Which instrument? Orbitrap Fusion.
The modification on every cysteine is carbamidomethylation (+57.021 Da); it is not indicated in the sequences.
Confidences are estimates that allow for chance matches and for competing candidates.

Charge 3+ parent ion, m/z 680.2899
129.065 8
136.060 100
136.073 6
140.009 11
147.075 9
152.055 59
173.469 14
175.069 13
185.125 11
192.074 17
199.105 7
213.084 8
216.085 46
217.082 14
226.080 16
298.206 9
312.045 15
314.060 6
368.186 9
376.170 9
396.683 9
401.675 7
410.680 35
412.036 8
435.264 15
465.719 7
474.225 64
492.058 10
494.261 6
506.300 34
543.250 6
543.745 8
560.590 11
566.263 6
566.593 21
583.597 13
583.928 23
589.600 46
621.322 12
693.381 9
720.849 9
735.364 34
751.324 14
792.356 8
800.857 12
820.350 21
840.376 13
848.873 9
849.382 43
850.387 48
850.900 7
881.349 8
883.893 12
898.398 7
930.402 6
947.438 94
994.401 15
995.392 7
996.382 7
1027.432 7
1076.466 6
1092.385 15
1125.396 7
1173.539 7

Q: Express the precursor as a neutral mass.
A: Neutral mass: 2037.848 Da; formula: (m/z − 1.00728) × 3.

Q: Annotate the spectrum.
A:
185.125 → y1 +R(+10.01)
298.206 → y2 +L
435.264 → y3 +H
506.300 → y4 +A
621.322 → y5 +D
735.364 → y6 +N
368.186 → y6 2+
850.387 → y7 +D
947.438 → y8 +P
474.225 → y8 2+
1076.466 → y9 +E
1173.539 → y10 +P
720.849 → y12 2+ +R(+10.01)T
800.857 → y13 2+ +C
849.382 → y14 2+ +P
566.593 → y14 3+
175.069 → b2 +SS
1092.385 → b9
930.402 → y8-NH3
465.719 → y8-NH3 2+
792.356 → y13-NH3 2+
840.376 → y14-H2O 2+
883.893 → y15-H3PO4 2+
994.401 → b9-H3PO4
147.075 → a2
199.105 → int TP
213.084 → int PD
751.324 → int PCR(+10.01)TPE
995.392 → b9-H3PO4 M+1
996.382 → b9-H3PO4 M+2

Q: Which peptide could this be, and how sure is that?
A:
- SSS(+79.97)PCR(+10.01)TPEPDNDAHLR(+10.01) | 98%